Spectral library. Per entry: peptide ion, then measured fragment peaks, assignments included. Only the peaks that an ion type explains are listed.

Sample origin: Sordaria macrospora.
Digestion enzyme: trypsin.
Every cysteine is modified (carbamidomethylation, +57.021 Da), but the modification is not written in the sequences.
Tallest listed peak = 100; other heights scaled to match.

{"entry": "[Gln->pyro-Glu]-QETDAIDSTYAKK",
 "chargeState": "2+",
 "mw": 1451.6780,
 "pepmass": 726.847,
 "moz": [129.102, 130.086, 136.075, 147.113, 157.134, 185.128, 187.071, 199.070, 200.139, 213.086, 217.082, 241.081, 257.197, 275.207, 288.118, 300.155, 314.134, 324.118, 342.129, 346.244, 363.202, 423.190, 429.161, 439.145, 457.156, 463.258, 467.175, 498.771, 500.198, 509.307, 510.181, 528.192, 556.284, 606.809, 610.356, 641.278, 679.378, 697.388, 717.841, 756.302, 794.404, 812.417, 907.495, 925.498, 996.535, 1111.562, 1212.608],
 "intensity": [11, 5, 2, 9, 4, 2, 2, 2, 5, 2, 14, 9, 3, 10, 14, 2, 2, 5, 12, 10, 2, 2, 2, 22, 76, 2, 3, 8, 3, 8, 6, 48, 4, 5, 6, 8, 1, 31, 4, 2, 7, 100, 3, 53, 21, 11, 2],
 "ann": ["y1-H2O", "y1-NH3", "imm. Y", "y1", "AI-CO internal", "AI internal", "DA internal", "TD-H2O internal", "AK internal", "a2", "TD internal", "b2", "y2-H2O", "y2", "TDA internal", "DAI internal", "a3", "b3-H2O", "b3", "y3", "YAK internal", "STYA internal", "a4", "b4-H2O", "b4", "y8 2+", "DSTY internal", "y9 2+", "a5", "y4", "b5-H2O", "b5", "y10 2+", "y11 2+", "y5", "b6", "y6-H2O", "y6", "p-H2O 2+", "b7", "y7-H2O", "y7", "y8-H2O", "y8", "y9", "y10", "y11"]}
Confidence: 0.99